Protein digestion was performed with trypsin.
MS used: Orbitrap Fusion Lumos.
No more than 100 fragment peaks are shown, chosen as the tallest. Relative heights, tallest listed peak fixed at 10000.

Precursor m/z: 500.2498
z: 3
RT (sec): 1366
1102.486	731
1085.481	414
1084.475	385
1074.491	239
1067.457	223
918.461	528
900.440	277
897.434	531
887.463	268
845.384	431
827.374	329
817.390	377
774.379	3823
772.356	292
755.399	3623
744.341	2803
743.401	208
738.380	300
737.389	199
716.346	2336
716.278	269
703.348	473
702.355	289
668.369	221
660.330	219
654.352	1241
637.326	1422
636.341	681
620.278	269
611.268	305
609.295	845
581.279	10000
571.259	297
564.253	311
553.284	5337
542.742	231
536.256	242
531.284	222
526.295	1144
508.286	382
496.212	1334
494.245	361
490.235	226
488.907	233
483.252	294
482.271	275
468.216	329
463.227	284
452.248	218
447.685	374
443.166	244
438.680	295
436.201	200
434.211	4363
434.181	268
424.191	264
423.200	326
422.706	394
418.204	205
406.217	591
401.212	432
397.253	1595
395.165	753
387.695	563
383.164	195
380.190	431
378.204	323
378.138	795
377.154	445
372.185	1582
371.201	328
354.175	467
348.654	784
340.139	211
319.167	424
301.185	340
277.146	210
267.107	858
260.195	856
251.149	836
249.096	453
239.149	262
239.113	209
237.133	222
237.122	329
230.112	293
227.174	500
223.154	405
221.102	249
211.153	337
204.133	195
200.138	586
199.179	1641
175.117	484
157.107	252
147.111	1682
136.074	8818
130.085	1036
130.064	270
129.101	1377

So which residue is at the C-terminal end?
K, that is, lysine.

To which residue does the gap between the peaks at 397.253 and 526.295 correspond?
The separation is 129.042, consistent with glutamate (E) at residue mass 129.043.

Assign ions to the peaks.
147.111 -> y1, 260.195 -> y2, 397.253 -> y3, 526.295 -> y4, 654.352 -> y5, 755.399 -> y6, 378.204 -> y6 2+, 918.461 -> y7, 434.211 -> b4, 581.279 -> b5, 744.341 -> b6, 845.384 -> b7, 423.200 -> b7 2+, 1102.486 -> b9, 620.278 -> b10 2+, 129.101 -> y1-H2O, 130.085 -> y1-NH3, 508.286 -> y4-H2O, 636.341 -> y5-H2O, 637.326 -> y5-NH3, 319.167 -> y5-NH3 2+, 737.389 -> y6-H2O, 738.380 -> y6-NH3, 564.253 -> b5-NH3, 827.374 -> b7-H2O, 1084.475 -> b9-H2O, 542.742 -> b9-H2O 2+, 611.268 -> b10-H2O 2+, 406.217 -> a4, 553.284 -> a5, 716.346 -> a6, 817.390 -> a7, 1074.491 -> a9, 494.245 -> precursor-H2O 3+, 223.154 -> int HI-CO, 230.112 -> int TQ, 239.113 -> int EH-CO, 249.096 -> int EH-H2O, 251.149 -> int HI, 267.107 -> int EH, 377.154 -> int QEH-H2O, 380.190 -> int EHI, 395.165 -> int QEH, 496.212 -> int TQEH, 136.074 -> Imm-Y, 1085.481 -> b9-H2O isotope

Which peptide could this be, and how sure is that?
RYGGFYTQEHIK (very high, 99%)